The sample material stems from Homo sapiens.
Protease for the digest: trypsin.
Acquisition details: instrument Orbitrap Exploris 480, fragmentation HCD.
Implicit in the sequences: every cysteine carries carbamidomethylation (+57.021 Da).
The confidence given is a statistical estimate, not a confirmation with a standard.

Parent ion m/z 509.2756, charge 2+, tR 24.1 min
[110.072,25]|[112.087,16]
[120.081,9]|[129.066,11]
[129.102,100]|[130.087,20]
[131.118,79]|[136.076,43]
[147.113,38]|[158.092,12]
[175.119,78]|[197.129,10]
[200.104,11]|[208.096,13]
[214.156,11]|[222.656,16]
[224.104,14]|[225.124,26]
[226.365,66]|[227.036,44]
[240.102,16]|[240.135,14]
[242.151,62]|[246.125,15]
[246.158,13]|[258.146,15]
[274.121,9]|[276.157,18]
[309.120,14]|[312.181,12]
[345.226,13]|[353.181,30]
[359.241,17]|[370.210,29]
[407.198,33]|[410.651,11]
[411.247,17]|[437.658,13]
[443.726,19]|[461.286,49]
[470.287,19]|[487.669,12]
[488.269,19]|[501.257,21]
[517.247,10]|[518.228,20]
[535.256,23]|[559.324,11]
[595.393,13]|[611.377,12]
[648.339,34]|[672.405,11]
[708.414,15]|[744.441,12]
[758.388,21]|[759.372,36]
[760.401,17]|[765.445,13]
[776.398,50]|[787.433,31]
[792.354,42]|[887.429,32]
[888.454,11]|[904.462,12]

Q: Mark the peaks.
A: y1-H2O at 129.102; y1-NH3 at 130.087; y1 at 147.113; a2 at 214.156; b2-NH3 at 225.124; b2 at 242.151; y2-H2O at 258.146; y2 at 276.157; b3-NH3 at 353.181; b3 at 370.210; y3 at 407.198; y7-H2O^2 at 443.726; y4-H2O at 517.247; y4-NH3 at 518.228; y4 at 535.256; y5 at 648.339; y6-H2O at 758.388; y6-NH3 at 759.372; y6 at 776.398; y7-NH3 at 887.429; y7 at 904.462

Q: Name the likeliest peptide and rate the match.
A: LQQLQMEK
Confidence: 0.99